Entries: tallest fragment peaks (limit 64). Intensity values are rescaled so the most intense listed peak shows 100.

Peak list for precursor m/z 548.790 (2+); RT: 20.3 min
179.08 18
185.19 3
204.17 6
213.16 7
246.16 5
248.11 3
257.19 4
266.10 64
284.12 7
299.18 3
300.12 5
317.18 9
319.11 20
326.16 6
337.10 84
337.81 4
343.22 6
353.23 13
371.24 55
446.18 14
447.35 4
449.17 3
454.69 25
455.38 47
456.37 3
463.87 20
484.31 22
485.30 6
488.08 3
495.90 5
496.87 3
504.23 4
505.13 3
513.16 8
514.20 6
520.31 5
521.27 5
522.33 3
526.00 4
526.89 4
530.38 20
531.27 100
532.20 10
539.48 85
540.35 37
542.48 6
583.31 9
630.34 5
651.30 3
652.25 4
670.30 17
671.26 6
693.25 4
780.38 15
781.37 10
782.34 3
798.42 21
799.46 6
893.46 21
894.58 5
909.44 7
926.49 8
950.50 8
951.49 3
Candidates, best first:
#1 GIQQSHELGK, firm, 99%
Modified residues: none
Molecular formula: C46H77N15O16
Calculated mass: 1095.5673 Da
Explained intensity: 30%
Bonds covered: 9 of 9
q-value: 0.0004
Protein's organism: Escherichia coli
Measured neutral mass: 1095.565 Da
Fragment ions: 539.48 parent-H2O 2+ | 893.46 b8 | 798.42 y7 | 463.87 y8 2+ | 670.30 y6 | 780.38 b7 | 446.18 y4 | 583.31 y5 | 317.18 y3 | 926.49 y8 | 950.50 b9 | 909.44 y8-NH3 | 799.46 y7 iso1 | 204.17 y2 | 671.26 y6 iso1 | 894.58 b8 iso1 | 520.31 y9 2+ | 300.12 y3-NH3 | 447.35 y4 iso1 | 951.49 b9 iso1 | 651.30 b6

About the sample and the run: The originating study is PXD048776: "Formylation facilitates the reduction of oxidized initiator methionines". Origin (species): Escherichia coli. The sample: method: C18 nanoLC, Orbitrap Fusion Lumos, positive mode, DDA CID. Proteolysis was carried out with trypsin. The spectra were recorded with CID fragmentation. Low-resolution MS/MS; allow 0.5 m/z on fragment masses.